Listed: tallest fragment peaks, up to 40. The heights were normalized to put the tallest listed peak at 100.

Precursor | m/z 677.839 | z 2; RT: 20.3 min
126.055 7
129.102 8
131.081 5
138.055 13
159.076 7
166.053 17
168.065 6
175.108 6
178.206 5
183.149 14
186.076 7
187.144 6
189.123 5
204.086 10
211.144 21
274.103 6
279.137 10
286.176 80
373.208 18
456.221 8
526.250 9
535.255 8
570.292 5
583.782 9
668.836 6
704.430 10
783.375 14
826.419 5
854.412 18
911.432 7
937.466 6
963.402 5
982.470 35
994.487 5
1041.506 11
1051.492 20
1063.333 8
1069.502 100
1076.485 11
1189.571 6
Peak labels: 1069.502 b11 | 286.176 y3 | 982.470 b10 | 211.144 internal PL | 1051.492 b11-H2O | 854.412 b8 | 373.208 y4 | 183.149 internal PL-CO | 783.375 b7 | 1041.506 a11 | 526.250 b11-H2O 2+ | 583.782 b12 2+ | 456.221 b9 2+ | 535.255 b11 2+ | 159.076 internal AS | 911.432 b9 | 668.836 prec-H2O 2+ | 189.123 y2 | 826.419 a8 | 131.081 internal AS-CO
Possible peptides:
1) TRNEGPQAGASPLG (90%)
Chemical formula: C55H91N19O21 | Matched intensity: 72% | Bonds covered: 6 of 13 | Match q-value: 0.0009 | Source protein: SS18 N-terminal domain-containing protein (LOC112280091, A0A2K1KTE0) | Position in protein: 174-187 | Species: Physcomitrium patens

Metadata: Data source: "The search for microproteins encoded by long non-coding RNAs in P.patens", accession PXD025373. Sample organism: Physcomitrium patens. Sample details: material: gametophore; extract: endogenous peptides. The peptides were measured without protease digestion. Run on Q Exactive HF, fragmented with HCD.